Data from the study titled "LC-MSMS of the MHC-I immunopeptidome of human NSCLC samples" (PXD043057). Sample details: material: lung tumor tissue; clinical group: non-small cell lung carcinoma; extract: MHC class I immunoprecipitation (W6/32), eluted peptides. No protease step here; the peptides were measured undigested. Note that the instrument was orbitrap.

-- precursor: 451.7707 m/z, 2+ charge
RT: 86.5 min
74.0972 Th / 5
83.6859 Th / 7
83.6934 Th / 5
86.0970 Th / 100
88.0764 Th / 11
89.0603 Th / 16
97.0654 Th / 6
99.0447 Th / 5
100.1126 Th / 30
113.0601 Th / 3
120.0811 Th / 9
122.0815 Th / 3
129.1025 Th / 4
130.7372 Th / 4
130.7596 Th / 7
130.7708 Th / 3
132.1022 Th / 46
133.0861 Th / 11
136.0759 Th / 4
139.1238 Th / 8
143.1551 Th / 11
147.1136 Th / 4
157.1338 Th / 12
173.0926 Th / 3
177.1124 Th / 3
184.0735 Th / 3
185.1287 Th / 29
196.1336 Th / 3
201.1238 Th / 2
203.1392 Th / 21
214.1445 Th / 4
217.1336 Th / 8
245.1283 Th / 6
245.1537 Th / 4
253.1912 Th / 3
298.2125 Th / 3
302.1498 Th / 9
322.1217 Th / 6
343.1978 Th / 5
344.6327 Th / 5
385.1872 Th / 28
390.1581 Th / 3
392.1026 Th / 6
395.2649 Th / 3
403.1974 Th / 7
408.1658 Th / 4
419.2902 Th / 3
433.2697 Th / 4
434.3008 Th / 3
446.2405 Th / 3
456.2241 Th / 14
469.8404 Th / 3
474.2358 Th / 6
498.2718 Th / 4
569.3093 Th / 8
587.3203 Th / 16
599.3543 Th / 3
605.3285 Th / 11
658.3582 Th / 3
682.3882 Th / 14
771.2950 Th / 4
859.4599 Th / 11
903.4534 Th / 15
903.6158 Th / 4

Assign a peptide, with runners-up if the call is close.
{"IAIPFGTAL": 0.99}

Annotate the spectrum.
132.10 y1 | 203.14 y2 | 605.33 y6 | 185.13 b2 | 298.21 b3 | 395.26 b4 | 599.35 b6 | 343.20 y4-H2O | 587.32 y6-H2O | 682.39 b7-H2O | 157.13 a2 | 173.09 internal-TA | 217.13 internal-PF-CO | 245.13 internal-PF | 302.15 internal-PFG | 403.20 internal-PFGT | 474.24 internal-PFGTA | 86.10 imm(L/I) | 120.08 imm(F)

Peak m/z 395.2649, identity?
m/z: 395.2649 | Ion: b4 | Description: the first 4 residues (IAIP), charge 1+

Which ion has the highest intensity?
At m/z 86.0970: imm(L/I), corresponding to the immonium ion of leucine or isoleucine.

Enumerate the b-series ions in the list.
b2, b3, b4 and b6.

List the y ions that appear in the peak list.
y1, y2 and y6.